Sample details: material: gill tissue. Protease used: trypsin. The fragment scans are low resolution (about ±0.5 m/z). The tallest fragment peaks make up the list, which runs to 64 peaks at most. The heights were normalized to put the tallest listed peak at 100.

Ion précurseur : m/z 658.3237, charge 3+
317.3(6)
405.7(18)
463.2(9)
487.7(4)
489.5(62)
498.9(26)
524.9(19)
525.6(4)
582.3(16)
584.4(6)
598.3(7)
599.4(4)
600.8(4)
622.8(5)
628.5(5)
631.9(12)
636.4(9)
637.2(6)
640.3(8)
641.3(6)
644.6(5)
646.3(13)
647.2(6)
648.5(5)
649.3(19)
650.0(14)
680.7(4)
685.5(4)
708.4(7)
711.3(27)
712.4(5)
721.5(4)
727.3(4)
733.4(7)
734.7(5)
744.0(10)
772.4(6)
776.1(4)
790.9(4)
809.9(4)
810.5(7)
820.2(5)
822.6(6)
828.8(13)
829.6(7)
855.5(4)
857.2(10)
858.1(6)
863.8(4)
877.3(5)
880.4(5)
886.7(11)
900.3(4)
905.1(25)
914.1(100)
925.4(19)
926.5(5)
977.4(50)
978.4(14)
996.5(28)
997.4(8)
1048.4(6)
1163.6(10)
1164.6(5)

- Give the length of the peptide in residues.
  A total of 18 residues.

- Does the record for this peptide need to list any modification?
  Yes, as follows: oxidation on M11.

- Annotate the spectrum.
  b17^2+ 914.1, y9^2+ 489.5, y9 977.4, b9 996.5, b6 711.3, b9^2+ 498.9, b17-18^2+ 905.1, b8 925.4, y10^2+ 524.9, b7^2+ 405.7, y11^2+ 582.3, y9 13C 978.4, b15^2+ 828.8, y12^2+ 631.9, b13^2+ 744.0, b16^2+ 857.2, y11 1163.6, b8^2+ 463.2, b9 13C 997.4, b5 598.3, b7 810.5, y7 733.4, y3 317.3, b14^2+ 772.4, y10 1048.4, b8 13C 926.5, y11 13C 1164.6, y8 880.4, b6 13C 712.4

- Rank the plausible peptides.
  HSMELLVDAPM[+15.9949]DMGLGIK
Confidence in the match: very likely, 90%
Other possibilities: HSMELLVDAPMDM[+15.9949]GLGIK [long shot, 5%]
Too few site-determining ions to place the modification firmly.

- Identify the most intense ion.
  The peak at m/z 914.1 is the ion b17^2+, which here means the first 17 residues (HSMELLVDAPMDMGLGI), charge 2+.

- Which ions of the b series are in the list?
  b5, b6, b7, b8, b9, b13, b14, b15, b16 and b17.

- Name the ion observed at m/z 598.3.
  m/z 598.3 is assigned as b5, that is, the first 5 residues (HSMEL), charge 1+.

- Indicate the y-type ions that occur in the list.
  y3, y7, y8, y9, y10, y11 and y12.